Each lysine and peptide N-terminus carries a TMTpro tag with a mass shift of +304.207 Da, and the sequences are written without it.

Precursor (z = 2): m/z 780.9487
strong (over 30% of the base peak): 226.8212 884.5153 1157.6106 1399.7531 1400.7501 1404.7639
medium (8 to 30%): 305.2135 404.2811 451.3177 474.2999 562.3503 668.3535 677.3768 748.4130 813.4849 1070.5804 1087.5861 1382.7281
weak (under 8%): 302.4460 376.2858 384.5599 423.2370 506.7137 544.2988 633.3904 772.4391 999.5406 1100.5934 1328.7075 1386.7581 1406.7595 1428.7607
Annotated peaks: 474.2999: y4; 813.4849: y7 +PLE; 884.5153: y8 +A; 999.5406: y9 +D; 1070.5804: y10 +A; 1157.6106: y11 +S; 404.2811: b1 +V; 562.3503: b3 +SA; 677.3768: b4 +D; 748.4130: b5 +A; 1087.5861: b8 +PLE; 376.2858: a1; 772.4391: p-NH3^2; 305.2135: whole tag
Leading candidate: VSADAPLELVSR
Confidence: confident, 99%
Competing matches: none close
Calculated monoisotopic mass: 1559.8844 Da; Precursor mass error: -1.0 ppm; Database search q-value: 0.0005; Observed mass: 1559.883 Da

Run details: Proteolysis: trypsin. Run on Orbitrap Fusion Lumos.